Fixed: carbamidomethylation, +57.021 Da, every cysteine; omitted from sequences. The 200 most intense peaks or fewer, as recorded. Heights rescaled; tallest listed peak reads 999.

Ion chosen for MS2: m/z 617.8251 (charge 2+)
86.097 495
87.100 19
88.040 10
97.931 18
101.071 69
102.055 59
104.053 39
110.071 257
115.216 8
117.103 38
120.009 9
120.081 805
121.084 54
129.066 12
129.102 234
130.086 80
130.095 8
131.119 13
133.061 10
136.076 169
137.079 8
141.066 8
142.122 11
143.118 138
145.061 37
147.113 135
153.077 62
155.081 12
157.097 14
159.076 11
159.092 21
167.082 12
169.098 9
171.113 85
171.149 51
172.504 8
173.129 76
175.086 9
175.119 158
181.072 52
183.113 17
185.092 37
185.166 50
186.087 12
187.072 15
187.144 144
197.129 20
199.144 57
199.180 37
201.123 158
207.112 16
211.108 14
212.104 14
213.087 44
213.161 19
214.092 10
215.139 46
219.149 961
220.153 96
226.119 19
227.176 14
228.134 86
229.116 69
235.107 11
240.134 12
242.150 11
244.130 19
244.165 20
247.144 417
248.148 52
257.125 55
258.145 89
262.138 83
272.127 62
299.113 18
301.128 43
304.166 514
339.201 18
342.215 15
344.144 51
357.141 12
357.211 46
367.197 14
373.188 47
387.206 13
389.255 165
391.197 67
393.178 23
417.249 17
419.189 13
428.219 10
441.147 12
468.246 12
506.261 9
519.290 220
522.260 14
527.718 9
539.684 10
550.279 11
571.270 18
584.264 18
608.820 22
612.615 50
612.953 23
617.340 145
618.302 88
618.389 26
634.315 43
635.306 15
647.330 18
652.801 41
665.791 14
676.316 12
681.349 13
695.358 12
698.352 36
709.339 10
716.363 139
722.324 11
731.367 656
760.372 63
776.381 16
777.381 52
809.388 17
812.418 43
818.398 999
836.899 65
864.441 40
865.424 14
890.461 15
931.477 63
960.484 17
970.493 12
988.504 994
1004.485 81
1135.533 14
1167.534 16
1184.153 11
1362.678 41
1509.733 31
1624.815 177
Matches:
1. FVGISPDSSGIR [0.99]
Monoisotopic mass: 1233.6354 Da | Precursor mass error: +0.2 ppm | Share of listed intensity explained: 68% | Bonds covered: 7 of 11 | Organism: Nematostella vectensis | Observed mass: 1233.636 Da
Labelled peaks:
mz,ion
175.119,y1
519.290,y5
634.315,y6
731.367,y7
818.398,y8
931.477,y9
988.504,y10
247.144,b2
304.166,b3
417.249,b4
716.363,b7
970.493,y10-H2O
698.352,b7-H2O
219.149,a2
389.255,a4
608.820,parent-H2O(2+)
129.102,internal VG-CO
143.118,internal GI-CO
145.061,internal SG
157.097,internal VG
167.082,internal SP-H2O
171.113,internal GI
173.129,internal IS-CO
183.113,internal IS-H2O
185.092,internal SP
201.123,internal IS
213.087,internal PD
240.134,internal GIS-H2O
258.145,internal GIS
357.211,internal VGIS
86.097,Imm-L/I
88.040,Imm-D
120.081,Imm-F
87.100,Imm-L/I 13C
121.084,Imm-F 13C
214.092,internal PD 13C
220.153,a2 13C
248.148,b2 13C

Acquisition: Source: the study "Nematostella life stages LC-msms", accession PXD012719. The biological material was derived from Nematostella vectensis. Cleaved with trypsin. The instrument in this experiment was Q Exactive. Note that fragments of known charge are reported as if singly charged.